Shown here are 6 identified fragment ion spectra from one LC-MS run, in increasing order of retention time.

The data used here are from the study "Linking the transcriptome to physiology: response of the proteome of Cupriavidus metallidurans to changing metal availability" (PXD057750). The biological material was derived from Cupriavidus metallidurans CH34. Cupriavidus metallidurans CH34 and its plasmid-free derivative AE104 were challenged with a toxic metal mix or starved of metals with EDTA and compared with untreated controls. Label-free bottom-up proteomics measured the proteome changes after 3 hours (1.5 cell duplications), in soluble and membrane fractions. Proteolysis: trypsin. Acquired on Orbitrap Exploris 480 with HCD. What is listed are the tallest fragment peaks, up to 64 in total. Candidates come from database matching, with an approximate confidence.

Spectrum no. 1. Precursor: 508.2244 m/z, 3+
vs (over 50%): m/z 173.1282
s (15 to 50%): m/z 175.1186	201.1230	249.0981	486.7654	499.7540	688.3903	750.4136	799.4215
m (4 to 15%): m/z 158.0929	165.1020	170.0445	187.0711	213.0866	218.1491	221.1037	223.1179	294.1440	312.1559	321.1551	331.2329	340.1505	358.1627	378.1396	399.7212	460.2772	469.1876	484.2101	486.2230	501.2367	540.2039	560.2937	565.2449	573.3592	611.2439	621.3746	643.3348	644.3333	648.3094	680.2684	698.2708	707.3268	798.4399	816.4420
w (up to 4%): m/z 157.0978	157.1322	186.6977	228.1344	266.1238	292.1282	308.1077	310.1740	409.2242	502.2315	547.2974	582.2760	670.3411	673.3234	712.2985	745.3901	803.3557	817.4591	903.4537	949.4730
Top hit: DSEHAASLFNM(+15.99)ER 90%
Protein match: O-Acetylhomoserine sulfhydrylase (metY, Q1LPA6)
Peak identities: 158.09 [y(1)-NH3], 175.12 [y(1)], 501.24 [y(4)-CH4SO], 540.20 [b(5)], 565.24 [y(4)], 611.24 [b(6)], 648.31 [y(5)-CH4SO], 680.27 [b(7)-H2O], 698.27 [b(7)], 712.30 [y(5)]

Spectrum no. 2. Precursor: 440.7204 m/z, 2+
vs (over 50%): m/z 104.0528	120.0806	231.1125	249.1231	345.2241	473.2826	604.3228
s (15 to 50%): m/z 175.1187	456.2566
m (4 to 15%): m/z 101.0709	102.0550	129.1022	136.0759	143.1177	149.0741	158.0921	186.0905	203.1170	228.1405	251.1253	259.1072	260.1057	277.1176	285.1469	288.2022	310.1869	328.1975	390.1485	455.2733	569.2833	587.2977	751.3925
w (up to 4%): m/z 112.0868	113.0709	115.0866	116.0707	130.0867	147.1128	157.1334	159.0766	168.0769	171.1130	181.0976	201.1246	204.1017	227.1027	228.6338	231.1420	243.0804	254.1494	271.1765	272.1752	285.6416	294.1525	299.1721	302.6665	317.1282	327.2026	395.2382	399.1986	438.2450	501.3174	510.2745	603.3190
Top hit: EFMQGLR 99%
Protein match: Acetylornithine aminotransferase (argD, Q1LJE1)
Peak identities: 101.07 [imm(Q)], 102.06 [a(1)], 104.05 [imm(M)], 112.09 [imm(R-NH3)], 120.08 [imm(F)], 143.12 [int(GL-CO)], 158.09 [y(1)-NH3], 171.11 [int(GL)], 175.12 [y(1)], 228.63 [y(4)-NH3²⁺], 249.12 [a(2)], 259.11 [b(2)-H2O], 260.11 [int(MQ)], 271.18 [y(2)-NH3], 277.12 [b(2)], 288.20 [y(2)], 294.15 [y(5)-NH3²⁺], 299.17 [int(QGL)], 302.67 [y(5)²⁺], 317.13 [int(MQG)], 328.20 [y(3)-NH3], 345.22 [y(3)], 390.15 [b(3)-H2O], 455.27 [y(4)-H2O], 456.26 [y(4)-NH3], 473.28 [y(4)], 587.30 [y(5)-NH3], 604.32 [y(5)], 751.39 [y(6)]

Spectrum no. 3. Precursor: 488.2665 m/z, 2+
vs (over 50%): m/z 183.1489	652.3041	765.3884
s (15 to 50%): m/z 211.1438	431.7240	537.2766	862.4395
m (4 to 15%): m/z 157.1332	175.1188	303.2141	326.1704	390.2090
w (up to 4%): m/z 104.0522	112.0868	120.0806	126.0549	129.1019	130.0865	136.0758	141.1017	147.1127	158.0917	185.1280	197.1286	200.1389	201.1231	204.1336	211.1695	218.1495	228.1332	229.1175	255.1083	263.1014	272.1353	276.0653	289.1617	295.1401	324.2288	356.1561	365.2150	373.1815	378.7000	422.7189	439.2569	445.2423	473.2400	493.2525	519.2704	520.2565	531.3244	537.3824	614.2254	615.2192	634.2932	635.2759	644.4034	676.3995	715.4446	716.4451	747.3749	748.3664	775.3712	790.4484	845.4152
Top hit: LPIDFTNR 99%
Protein match: Fumarate hydratase class I (fumA, Q1LL24)
Peak identities: 112.09 [imm(R-NH3)], 120.08 [imm(F)], 158.09 [y(1)-NH3], 175.12 [y(1)], 183.15 [a(2)], 201.12 [int(ID-CO)], 211.14 [b(2)], 229.12 [int(ID)], 263.10 [int(DF)], 272.14 [y(2)-NH3], 289.16 [y(2)], 324.23 [b(3)], 326.17 [int(PID)], 373.18 [y(3)-NH3], 390.21 [y(3)], 422.72 [y(7)-H2O²⁺], 431.72 [y(7)²⁺], 439.26 [b(4)], 473.24 [int(PIDF)], 519.27 [y(4)-H2O], 537.28 [y(4)], 634.29 [y(5)-H2O], 635.28 [y(5)-NH3], 652.30 [y(5)], 747.37 [y(6)-H2O], 748.37 [y(6)-NH3], 765.39 [y(6)], 845.42 [y(7)-NH3], 862.44 [y(7)]

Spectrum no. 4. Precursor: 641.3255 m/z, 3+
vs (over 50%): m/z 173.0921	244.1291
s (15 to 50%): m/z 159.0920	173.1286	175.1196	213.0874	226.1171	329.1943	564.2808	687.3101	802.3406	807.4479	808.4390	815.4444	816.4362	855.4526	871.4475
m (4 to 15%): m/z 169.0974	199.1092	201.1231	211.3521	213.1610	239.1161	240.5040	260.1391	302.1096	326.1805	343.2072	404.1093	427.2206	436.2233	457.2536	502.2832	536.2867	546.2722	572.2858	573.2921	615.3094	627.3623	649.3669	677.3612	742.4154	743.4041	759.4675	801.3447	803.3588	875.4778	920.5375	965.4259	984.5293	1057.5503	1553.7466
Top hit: TAAMPDITHIPM(+15.99)GQIPGR 90%
Protein match: Rhodanese-related sulfurtransferase (pspE2, Q1LJU3)
Peak identities: 173.09 [b(2)], 175.12 [y(1)], 226.12 [b(3)-H2O], 244.13 [b(3)], 329.19 [y(3)], 427.22 [int(PDIT)], 436.22 [y(8)²⁺], 564.28 [int(PDITH)], 627.36 [y(6)], 677.36 [int(PDITHI)], 807.45 [y(8)-CH4SO], 871.45 [y(8)], 920.54 [y(9)-CH4SO], 984.53 [y(9)]

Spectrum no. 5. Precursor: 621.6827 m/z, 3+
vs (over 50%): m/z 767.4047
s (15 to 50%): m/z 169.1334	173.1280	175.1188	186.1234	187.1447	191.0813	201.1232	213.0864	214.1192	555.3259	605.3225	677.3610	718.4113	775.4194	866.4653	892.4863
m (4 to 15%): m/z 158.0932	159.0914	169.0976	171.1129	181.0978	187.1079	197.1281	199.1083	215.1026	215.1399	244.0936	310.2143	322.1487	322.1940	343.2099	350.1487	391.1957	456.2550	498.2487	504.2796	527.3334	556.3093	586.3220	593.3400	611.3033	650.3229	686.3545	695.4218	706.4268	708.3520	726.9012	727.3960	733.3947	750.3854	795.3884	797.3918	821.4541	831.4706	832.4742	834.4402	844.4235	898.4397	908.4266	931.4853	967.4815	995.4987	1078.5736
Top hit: SLLPVLEAEGLRPTPDR 90%
Protein match: Methyltransferase (Rmet_0284, Q1LRQ6)
Peak identities: 158.09 [y(1)-NH3], 173.13 [a(2)], 175.12 [y(1)], 201.12 [b(2)], 456.26 [y(8)²⁺], 677.36 [y(12)²⁺], 775.42 [y(14)²⁺]
Apparently also in the isolation window: YWADIYALAR, 2+, precursor 621.32. Ions: 350.15 [b(2)], 593.34 [y(5)], 706.43 [y(6)], 821.45 [y(7)], 892.49 [y(8)], 1078.57 [y(9)]

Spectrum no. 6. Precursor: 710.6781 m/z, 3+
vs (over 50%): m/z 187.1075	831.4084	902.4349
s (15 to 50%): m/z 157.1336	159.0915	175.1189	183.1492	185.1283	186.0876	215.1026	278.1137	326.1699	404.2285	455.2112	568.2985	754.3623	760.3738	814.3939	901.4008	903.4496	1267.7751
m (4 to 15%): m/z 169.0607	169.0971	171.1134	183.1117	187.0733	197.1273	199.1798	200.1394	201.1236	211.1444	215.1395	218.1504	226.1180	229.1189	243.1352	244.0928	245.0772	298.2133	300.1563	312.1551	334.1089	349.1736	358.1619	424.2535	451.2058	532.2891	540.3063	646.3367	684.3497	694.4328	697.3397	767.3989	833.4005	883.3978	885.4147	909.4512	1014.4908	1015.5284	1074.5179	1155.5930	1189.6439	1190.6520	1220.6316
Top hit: DVPLDEIEGM(+15.99)LAANNQWAK 99%
Protein match: Aspartate-semialdehyde dehydrogenase (asd, Q1LKH8)
Peak identities: 159.09 [imm(W)], 187.11 [a(2)], 200.14 [y(2)-H2O], 201.12 [y(2)-NH3], 215.10 [b(2)], 218.15 [y(2)], 300.16 [int(IEG)], 312.16 [b(3)], 326.17 [int(PLD)], 334.11 [int(EGM(+15.99))], 358.16 [int(LDE)], 404.23 [y(3)], 455.21 [int(PLDE)], 532.29 [y(4)], 568.30 [int(PLDEI)], 646.34 [y(5)], 697.34 [int(PLDEIE)], 760.37 [y(6)], 814.39 [y(7)-NH3], 831.41 [y(7)], 885.41 [y(8)-NH3], 902.43 [y(8)], 1015.53 [y(9)], 1155.59 [y(11)-CH4SO]